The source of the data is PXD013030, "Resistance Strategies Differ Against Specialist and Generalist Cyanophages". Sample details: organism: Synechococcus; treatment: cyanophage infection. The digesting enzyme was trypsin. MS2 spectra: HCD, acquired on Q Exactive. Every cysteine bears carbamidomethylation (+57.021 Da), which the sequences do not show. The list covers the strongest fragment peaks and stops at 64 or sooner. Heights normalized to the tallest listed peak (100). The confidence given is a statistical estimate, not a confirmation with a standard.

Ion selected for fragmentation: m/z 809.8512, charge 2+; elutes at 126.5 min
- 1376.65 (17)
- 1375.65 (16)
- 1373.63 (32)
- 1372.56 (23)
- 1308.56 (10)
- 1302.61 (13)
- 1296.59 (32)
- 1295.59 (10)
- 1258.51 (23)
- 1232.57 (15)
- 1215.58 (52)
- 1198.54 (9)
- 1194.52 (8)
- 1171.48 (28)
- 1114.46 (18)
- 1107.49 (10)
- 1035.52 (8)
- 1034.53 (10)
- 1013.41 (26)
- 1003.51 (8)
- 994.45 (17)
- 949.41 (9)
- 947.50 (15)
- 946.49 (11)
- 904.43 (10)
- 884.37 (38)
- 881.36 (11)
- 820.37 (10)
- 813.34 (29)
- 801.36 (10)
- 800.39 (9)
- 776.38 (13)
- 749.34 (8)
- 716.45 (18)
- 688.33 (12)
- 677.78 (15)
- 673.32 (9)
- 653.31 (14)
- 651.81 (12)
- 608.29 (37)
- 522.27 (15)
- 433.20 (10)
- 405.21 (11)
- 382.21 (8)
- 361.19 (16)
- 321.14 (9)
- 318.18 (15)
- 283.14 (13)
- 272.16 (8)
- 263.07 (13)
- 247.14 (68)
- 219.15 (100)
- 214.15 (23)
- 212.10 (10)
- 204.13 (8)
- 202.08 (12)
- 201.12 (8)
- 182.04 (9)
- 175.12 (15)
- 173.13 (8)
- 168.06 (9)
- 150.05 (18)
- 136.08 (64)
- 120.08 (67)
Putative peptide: FVNSGTEACMSM(ox)LR
Probability correct: 0.95
Calculated monoisotopic mass: 1617.6949 Da | Error: -4.4 ppm | Intensity explained: 46% | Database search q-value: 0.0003 | Neutral mass: 1617.688 Da | Stretches of unproven order: F1-V2, S11-L13
Peak assignments: imm. F 120.08; y1 175.12; int NS 202.08; a2 219.15; b2 247.14; b3 361.19; y4 522.27; y5 653.31; y12-H2O++ 677.78; y6-CH4SO 749.34; y6 813.34; y7-CH4SO 820.37; y7 884.37; y8-CH4SO 949.41; y8 1013.41; y10-CH4SO 1107.49; y9 1114.46; y10 1171.48; y11-CH4SO 1194.52; y11 1258.51; y12-CH4SO 1308.56; y12 1372.56